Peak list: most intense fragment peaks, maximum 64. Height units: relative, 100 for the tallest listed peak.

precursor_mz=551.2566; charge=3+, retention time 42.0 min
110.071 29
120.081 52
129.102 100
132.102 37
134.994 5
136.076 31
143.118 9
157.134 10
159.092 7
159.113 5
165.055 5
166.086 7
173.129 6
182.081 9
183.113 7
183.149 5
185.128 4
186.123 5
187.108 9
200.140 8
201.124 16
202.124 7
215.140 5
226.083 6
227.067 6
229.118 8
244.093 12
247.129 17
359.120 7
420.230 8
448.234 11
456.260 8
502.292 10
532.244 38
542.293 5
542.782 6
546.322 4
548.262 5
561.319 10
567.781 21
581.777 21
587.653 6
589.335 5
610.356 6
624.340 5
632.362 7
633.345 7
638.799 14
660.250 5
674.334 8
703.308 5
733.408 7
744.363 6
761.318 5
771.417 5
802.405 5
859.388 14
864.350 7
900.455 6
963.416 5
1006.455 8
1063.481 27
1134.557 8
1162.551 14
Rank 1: AKGDRSEDFGVNEDL
Estimated confidence: 99%
Alternatives: none
Modified residues: none
Elemental formula: C68H106N20O28
Theoretical neutral mass: 1650.7485 Da
Error: -0.3 ppm
Share of listed intensity explained: 37%
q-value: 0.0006
Measured neutral mass: 1650.748 Da
Stretches of unproven order: A1-K2, G3-E7
Assignments:
120.081 → b3-H2O++
132.102 → y1
183.113 → b2-NH3
200.140 → b2
229.118 → y2-H2O
247.129 → y2
359.120 → NED internal
532.244 → b10++
581.777 → b11++
638.799 → b12++
744.363 → b7
859.388 → b8
1006.455 → b9
1063.481 → b10
1134.557 → a11
1162.551 → b11

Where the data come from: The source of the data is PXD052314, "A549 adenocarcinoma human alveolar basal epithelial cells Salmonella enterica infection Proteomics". Species in the dataset: Escherichia coli and Homo sapiens. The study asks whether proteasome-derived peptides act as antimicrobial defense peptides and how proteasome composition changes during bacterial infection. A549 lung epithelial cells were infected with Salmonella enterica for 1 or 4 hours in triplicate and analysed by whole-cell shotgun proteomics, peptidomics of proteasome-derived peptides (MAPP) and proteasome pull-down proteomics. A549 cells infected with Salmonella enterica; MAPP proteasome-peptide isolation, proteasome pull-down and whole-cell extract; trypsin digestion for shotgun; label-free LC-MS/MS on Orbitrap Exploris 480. Digestion: none; peptides measured without protease treatment. The instrument in this experiment was Orbitrap Exploris 480; ions were fragmented by HCD.